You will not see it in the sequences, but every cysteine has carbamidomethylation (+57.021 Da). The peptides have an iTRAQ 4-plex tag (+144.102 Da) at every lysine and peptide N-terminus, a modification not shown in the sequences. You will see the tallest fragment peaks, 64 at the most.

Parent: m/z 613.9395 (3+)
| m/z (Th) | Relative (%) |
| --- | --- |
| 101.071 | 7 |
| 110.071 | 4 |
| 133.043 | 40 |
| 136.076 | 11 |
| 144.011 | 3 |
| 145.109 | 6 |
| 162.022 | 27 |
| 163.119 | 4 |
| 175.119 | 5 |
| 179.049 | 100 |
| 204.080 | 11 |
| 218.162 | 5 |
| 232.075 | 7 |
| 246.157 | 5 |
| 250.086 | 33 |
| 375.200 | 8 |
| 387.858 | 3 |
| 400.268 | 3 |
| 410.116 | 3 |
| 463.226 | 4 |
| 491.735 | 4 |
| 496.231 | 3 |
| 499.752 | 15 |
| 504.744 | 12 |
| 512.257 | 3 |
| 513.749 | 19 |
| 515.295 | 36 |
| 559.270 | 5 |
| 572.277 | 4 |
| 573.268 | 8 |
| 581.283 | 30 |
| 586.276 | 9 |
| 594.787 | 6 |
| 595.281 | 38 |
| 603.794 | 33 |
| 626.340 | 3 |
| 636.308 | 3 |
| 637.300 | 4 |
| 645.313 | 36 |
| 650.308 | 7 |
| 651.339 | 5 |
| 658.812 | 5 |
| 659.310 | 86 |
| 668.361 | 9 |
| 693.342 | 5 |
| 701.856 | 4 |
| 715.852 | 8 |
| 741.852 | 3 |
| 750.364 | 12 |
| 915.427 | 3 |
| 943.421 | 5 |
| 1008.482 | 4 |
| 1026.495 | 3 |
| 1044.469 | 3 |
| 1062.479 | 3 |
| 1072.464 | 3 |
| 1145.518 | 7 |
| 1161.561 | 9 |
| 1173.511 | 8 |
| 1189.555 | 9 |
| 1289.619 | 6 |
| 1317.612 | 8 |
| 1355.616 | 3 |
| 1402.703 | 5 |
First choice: TEHRPCTYQLCAC, very high
Elemental formula: C72[13C]3H118N23[15N]O24S3
Monoisotopic mass: 1838.7984 Da
Explained intensity: 60%
Bonds covered: 11 of 12
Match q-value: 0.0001
Protein match: Protein MENT (Ment, Q569E4)
Protein's organism: Mus musculus
Residues the ladder does not order: P5-C6
Assignments: 179.049 -> y1 | 250.086 -> y2 | 410.116 -> y3 | 246.157 -> b1 | 375.200 -> b2 | 512.257 -> b3 | 668.361 -> b4 | 463.226 -> b6^2 | 1026.495 -> b7 | 513.749 -> b7^2 | 1189.555 -> b8 | 595.281 -> b8^2 | 1317.612 -> b9 | 659.310 -> b9^2 | 715.852 -> b10^2 | 232.075 -> y2-H2O | 651.339 -> b4-NH3 | 1008.482 -> b7-H2O | 504.744 -> b7-H2O^2 | 586.276 -> b8-H2O^2 | 650.308 -> b9-H2O^2 | 218.162 -> a1 | 1161.561 -> a8 | 1289.619 -> a9 | 101.071 -> imm(Q) | 110.071 -> imm(H) | 133.043 -> imm(C(cam)) | 136.076 -> imm(Y) | 145.109 -> whole tag

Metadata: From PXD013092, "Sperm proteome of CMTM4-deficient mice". Organism: Mus musculus. Digestion protease: trypsin. The peptides were measured on Q Exactive.